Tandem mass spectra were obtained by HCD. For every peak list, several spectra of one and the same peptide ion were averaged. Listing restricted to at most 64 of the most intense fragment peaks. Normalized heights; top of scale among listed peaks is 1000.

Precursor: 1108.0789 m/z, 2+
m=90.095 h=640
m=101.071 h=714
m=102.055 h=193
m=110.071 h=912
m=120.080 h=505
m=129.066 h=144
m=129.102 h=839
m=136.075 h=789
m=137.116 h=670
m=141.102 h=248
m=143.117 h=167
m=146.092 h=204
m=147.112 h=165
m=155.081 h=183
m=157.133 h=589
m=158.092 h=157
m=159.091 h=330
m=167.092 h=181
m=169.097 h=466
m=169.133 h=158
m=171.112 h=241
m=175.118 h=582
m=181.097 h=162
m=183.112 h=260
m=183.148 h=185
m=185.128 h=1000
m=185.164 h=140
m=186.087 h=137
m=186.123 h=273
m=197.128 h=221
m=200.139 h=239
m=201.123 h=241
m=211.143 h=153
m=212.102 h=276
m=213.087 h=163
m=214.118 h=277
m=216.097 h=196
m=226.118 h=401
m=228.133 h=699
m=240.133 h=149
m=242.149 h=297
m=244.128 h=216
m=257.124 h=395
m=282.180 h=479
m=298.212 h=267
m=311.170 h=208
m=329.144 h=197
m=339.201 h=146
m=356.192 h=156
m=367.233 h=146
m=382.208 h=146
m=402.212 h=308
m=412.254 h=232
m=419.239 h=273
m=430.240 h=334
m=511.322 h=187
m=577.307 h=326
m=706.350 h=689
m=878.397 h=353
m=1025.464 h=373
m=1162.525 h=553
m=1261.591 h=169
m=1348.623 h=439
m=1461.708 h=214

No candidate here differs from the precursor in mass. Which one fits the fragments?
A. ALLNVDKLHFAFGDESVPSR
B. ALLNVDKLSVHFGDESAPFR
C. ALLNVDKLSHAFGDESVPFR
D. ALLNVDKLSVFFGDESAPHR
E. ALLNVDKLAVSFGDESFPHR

The peptide is ALLNVDKLSVHFGDESAPFR (B).

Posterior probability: 99%
Identified fragments: 175.118 -> y1, 419.239 -> y3, 577.307 -> y5, 706.350 -> y6, 878.397 -> y8, 1025.464 -> y9, 1162.525 -> y10, 1261.591 -> y11, 1348.623 -> y12, 1461.708 -> y13, 185.128 -> b2, 298.212 -> b3, 412.254 -> b4, 511.322 -> b5, 158.092 -> y1-NH3, 402.212 -> y3-NH3, 157.133 -> a2, 329.144 -> int NVD, 102.055 -> imm. E, 110.071 -> imm. H, 120.080 -> imm. F